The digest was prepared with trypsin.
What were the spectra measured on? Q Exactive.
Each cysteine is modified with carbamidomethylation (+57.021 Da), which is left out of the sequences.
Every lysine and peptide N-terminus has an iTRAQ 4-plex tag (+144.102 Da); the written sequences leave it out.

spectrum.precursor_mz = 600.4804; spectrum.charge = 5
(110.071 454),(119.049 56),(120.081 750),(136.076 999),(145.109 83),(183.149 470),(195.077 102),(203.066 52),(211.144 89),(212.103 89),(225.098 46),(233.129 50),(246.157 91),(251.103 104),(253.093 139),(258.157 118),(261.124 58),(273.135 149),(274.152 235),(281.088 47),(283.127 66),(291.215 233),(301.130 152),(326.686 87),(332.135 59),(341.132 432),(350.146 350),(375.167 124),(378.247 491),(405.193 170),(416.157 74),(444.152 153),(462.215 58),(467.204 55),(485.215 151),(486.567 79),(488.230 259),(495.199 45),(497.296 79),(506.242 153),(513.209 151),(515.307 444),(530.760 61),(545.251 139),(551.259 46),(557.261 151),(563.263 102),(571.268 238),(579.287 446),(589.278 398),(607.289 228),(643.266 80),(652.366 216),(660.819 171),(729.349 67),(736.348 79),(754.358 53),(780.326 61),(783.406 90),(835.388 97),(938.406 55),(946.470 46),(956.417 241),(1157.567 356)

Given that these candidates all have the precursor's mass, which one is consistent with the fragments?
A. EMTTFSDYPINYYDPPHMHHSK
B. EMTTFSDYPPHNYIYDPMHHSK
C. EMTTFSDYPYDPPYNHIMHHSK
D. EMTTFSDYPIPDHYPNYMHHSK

Option D, EMTTFSDYPIPDHYPNYMHHSK.

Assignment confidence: 0.99
Labelled peaks: {"110.071": "imm(H)", "120.081": "imm(F)", "136.076": "imm(Y)", "145.109": "tag ion", "183.149": "internal PI-CO", "203.066": "internal SD", "211.144": "internal PI", "212.103": "internal PN", "225.098": "internal HS", "233.129": "internal YP-CO", "246.157": "a1", "253.093": "internal DH", "258.157": "y3++", "261.124": "internal YP", "273.135": "internal HY-CO", "274.152": "b1", "291.215": "y1", "301.130": "internal HY", "326.686": "y4++", "350.146": "internal PDH", "375.167": "internal YPN", "378.247": "y2", "405.193": "b2", "416.157": "internal DHY", "486.567": "y10+++", "488.230": "b3-H2O", "497.296": "y3-H2O", "506.242": "b3", "513.209": "internal PDHY", "515.307": "y3", "530.760": "y7++", "557.261": "y12+++", "579.287": "y8++", "589.278": "b4-H2O", "607.289": "b4", "643.266": "internal PNYMH", "652.366": "y4", "660.819": "y9++", "729.349": "y10++", "736.348": "b5-H2O", "754.358": "b5", "780.326": "internal PNYMHH", "783.406": "y5", "835.388": "y12++", "938.406": "b7-H2O", "946.470": "y6", "956.417": "b7", "1157.567": "y8"}